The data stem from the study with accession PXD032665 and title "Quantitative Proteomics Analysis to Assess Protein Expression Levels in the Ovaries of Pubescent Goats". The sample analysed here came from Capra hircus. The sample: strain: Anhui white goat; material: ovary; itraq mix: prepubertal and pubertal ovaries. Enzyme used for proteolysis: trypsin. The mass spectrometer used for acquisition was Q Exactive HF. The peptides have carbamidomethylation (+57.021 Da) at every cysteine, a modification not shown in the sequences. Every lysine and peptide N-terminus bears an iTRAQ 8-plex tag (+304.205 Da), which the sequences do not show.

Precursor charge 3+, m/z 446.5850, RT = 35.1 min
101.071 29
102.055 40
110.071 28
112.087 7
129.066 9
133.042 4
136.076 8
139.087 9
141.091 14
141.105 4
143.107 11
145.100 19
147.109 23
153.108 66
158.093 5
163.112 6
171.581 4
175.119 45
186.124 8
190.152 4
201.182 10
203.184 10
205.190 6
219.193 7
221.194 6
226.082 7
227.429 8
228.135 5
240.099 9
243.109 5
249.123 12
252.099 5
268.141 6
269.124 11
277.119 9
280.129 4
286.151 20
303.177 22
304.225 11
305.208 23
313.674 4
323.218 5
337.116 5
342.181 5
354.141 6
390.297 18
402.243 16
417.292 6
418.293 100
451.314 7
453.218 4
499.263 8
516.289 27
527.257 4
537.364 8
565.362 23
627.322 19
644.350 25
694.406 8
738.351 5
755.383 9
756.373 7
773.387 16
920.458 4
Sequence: LFEQNVQR (0.99)
Elemental formula: C52[13C]7H96N17[15N]O17
Bonds covered: 7 of 7
Precursor neutral mass: 1336.733 Da
Peak annotations: 101.071: imm Q, 102.055: imm E, 112.087: imm R-NH3, 158.093: y1-NH3, 175.119: y1, 228.135: int(VQ), 243.109: int(QN), 249.123: int(FE-CO), 277.119: int(FE), 286.151: y2-NH3, 303.177: y2, 390.297: a1, 402.243: y3, 418.293: b1, 499.263: y4-NH3, 516.289: y4, 537.364: a2, 565.362: b2, 627.322: y5-NH3, 644.350: y5, 694.406: b3, 755.383: y6-H2O, 773.387: y6, 920.458: y7